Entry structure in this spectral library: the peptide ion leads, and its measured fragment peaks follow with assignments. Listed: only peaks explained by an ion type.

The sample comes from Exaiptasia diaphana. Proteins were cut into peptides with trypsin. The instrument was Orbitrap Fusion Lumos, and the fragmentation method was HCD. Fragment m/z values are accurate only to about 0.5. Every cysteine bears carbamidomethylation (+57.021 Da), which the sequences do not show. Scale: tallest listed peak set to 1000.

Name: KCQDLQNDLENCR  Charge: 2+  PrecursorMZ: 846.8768
```text
175.25 298 "y1"
272.17 262 "b2-NH3"
289.19 473 "b2"
404.13 320 "y6^2+"
449.22 385 "y3"
515.19 177 "b4-NH3"
532.22 342 "b4"
578.23 339 "y4"
645.25 260 "b5"
674.29 173 "y5-NH3"
691.30 814 "y5"
692.35 337 "y5 iso1"
755.31 174 "b6-H2O"
756.34 217 "b6-NH3"
773.37 255 "b6"
806.26 456 "y6"
807.35 230 "y6 iso1"
838.13 1000 "precursor-H2O^2+"
920.31 881 "y7"
921.32 378 "y7 iso1"
1002.29 304 "b8"
1048.36 904 "y8"
1049.39 433 "y8 iso1"
1161.42 746 "y9"
1162.42 419 "y9 iso1"
1276.40 449 "y10"
1277.42 243 "y10 iso1"
1387.45 172 "y11-NH3"
1404.50 346 "y11"
1405.49 222 "y11 iso1"
```
Est. probability: 0.99

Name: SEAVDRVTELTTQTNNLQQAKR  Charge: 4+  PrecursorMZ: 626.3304
```text
175.02 228 "y1"
189.01 374 "a2"
217.07 513 "b2"
288.05 162 "b3"
600.90 209 "y10^2+ or b11^2+"
630.15 280 "y5"
651.38 262 "y11^2+"
701.91 343 "y12^2+"
739.32 370 "y19^3+ or b7-H2O"
757.05 457 "b7"
758.38 181 "y13^2+"
762.96 1000 "y20^3+"
857.26 173 "y7"
971.33 199 "y8"
987.28 261 "b9"
1072.38 191 "y9"
```
Est. probability: 0.99

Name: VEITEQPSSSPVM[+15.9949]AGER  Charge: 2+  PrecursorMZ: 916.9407
```text
175.18 64 "y1"
201.24 85 "a2"
229.27 305 "b2"
342.24 100 "b3"
344.19 54 "y3-NH3"
361.20 65 "y3"
425.26 81 "b4-H2O"
432.24 64 "y4"
443.25 89 "b4"
554.29 74 "b5-H2O"
567.36 78 "y11^2+"
572.24 80 "b5"
579.26 47 "y5"
622.41 93 "y12-H2O^2+"
682.36 62 "b6-H2O"
700.31 73 "b6"
775.31 166 "y7"
776.31 75 "y7 iso1"
862.35 114 "y8"
863.38 53 "y8 iso1"
884.44 66 "b8"
949.33 75 "y9"
1036.36 85 "y10"
1037.38 49 "y10 iso1"
1115.40 59 "y11-H2O"
1116.44 61 "y11-NH3"
1133.43 1000 "y11"
1134.39 523 "y11 iso1"
1244.43 57 "y12-NH3"
1261.42 97 "y12"
1262.45 59 "y12 iso1"
```
Est. probability: 0.99

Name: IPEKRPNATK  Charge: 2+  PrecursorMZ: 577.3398
```text
129.11 114 "y1-H2O"
147.09 60 "y1"
183.07 35 "a2"
211.09 35 "b2"
248.13 34 "y2"
407.89 89 "y7^2+"
520.73 1000 "y9^2+"
530.21 53 "y5"
568.53 264 "precursor-H2O^2+"
686.27 43 "y6"
814.42 83 "y7"
815.40 51 "y7 iso1"
906.37 30 "b8"
943.39 127 "y8"
944.39 56 "y8 iso1"
1007.49 35 "b9"
1040.51 137 "y9"
1041.51 91 "y9 iso1"
```
Est. probability: 0.99